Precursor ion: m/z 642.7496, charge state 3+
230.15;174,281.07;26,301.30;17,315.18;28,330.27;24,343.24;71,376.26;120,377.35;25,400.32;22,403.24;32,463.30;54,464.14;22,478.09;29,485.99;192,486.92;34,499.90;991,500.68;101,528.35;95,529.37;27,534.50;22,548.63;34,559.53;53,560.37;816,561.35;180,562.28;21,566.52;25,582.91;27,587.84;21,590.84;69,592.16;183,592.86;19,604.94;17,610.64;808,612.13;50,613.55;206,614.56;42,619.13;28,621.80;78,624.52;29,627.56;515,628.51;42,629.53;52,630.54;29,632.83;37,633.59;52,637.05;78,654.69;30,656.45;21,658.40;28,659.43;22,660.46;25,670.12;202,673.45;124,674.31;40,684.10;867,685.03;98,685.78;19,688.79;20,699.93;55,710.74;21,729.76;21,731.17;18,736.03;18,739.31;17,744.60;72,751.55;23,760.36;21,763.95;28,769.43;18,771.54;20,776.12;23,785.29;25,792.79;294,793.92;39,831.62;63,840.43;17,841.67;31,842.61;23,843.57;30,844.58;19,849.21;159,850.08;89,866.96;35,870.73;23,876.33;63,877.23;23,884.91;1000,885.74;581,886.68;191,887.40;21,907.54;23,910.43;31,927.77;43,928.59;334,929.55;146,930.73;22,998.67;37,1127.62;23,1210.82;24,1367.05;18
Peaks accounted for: 376.26 y1+; 463.30 y2+; 560.37 y3+; 673.45 y4+; 744.60 y5+; 831.62 y6+; 928.59 y7+; 699.93 y9++; 763.95 y10++; 792.79 y11++; 343.24 b1+; 400.32 b2+; 528.35 b3+; 998.67 b5+; 499.90 b5++; 592.16 b7++; 627.56 b8++; 684.10 b9++; 776.12 b11++; 656.45 y4-NH3+; 377.35 y1+ M+1; 464.14 y2+ M+1; 529.37 b3+ M+1; 561.35 y3+ M+1; 674.31 y4+ M+1; 929.55 y7+ M+1
First choice: (tmt)-LGQLK(tmt)PSALPSK(tmt)
Estimated probability: 99%
Runners-up: none
Formula: C80[13C]12H159N18[15N]3O22 | Monoisotopic mass: 1925.2282 Da | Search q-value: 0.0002 | Source protein: Disintegrin and metalloproteinase domain-containing protein 19 (ADAM19, Q9H013) | Protein positions: 730-741 | Protein's organism: Homo sapiens | Measured neutral mass: 1925.227 Da

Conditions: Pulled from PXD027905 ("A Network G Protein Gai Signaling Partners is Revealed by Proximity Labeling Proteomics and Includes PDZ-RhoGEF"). The sample was sourced from Homo sapiens. The study used BioID2 proximity labeling in intact cells to find proteins that selectively interact with the GTP-bound (active) form of Gαi1. Biotinylated proteins from cells expressing BioID2-tagged Gαi1 constructs, including a constitutively active mutant, were compared by TMT 10-plex quantitative proteomics. All conditions are multiplexed in one pooled, fractionated sample. The protease used was trypsin. The fragmentation method was CID, and the measurements were made on Orbitrap Fusion. Fragments were measured at unit resolution, so match them within 0.5 m/z.